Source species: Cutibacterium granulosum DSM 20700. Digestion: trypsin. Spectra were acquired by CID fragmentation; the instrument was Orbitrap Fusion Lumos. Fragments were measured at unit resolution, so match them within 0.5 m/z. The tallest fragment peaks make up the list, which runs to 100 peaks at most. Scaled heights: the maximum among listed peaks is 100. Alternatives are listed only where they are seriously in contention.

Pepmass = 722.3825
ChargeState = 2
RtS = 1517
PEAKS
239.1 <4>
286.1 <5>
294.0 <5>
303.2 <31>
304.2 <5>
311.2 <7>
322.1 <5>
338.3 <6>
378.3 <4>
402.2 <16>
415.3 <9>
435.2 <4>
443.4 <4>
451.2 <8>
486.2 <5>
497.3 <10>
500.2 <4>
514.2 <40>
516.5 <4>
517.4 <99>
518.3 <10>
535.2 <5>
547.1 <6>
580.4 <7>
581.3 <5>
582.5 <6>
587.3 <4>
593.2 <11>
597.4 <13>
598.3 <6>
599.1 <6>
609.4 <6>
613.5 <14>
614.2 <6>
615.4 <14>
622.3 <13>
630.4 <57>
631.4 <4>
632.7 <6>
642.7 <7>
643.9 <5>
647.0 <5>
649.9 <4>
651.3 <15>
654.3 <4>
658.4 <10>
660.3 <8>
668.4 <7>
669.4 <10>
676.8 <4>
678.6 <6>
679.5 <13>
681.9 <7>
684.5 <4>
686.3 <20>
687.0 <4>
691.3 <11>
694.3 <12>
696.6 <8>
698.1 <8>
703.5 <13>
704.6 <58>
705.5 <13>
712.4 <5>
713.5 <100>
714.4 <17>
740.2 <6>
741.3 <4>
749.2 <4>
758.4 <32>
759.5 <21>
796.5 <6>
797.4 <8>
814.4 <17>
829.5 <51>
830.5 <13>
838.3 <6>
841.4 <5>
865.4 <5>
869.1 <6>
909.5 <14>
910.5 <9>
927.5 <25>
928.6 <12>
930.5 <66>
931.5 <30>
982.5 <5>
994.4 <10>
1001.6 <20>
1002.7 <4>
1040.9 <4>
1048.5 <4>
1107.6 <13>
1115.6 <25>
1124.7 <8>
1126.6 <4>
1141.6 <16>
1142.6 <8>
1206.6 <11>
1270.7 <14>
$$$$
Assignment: VTQNATAQIDVQR
Match probability: 99%
PTMs: none
Molecular formula: C59H102N20O22
Calculated mass: 1442.7478 Da
Matched intensity: 63%
From protein: ATP synthase subunit b (atpF, U1FFH3)
Location: 131-143
Measured neutral mass: 1442.750 Da
Order not fixed by the main ion series: V1-T2, Q12-R13
Explained peaks: 286.1: y2-17, 303.2: y2, 311.2: b3-18, 402.2: y3, 415.3: a4 or y7^2, 443.4: b4, 486.2: a5, 497.3: b5-17, 514.2: b5, 517.4: y4, 518.3: y4 M+1, 587.3: a6, 597.4: b6-18, 615.4: b6, 622.3: y11^2, 630.4: y5, 631.4: y5 M+1, 658.4: a7, 668.4: b7-18, 669.4: b7-17, 686.3: b7, 713.5: p-18^2, 758.4: y6, 796.5: b8-18, 797.4: b8-17, 814.4: b8, 829.5: y7, 830.5: y7 M+1, 909.5: b9-18, 927.5: b9, 928.6: b9 M+1, 930.5: y8, 931.5: y8 M+1, 1001.6: y9, 1002.7: y9 M+1, 1115.6: y10, 1141.6: b11, 1142.6: b11 M+1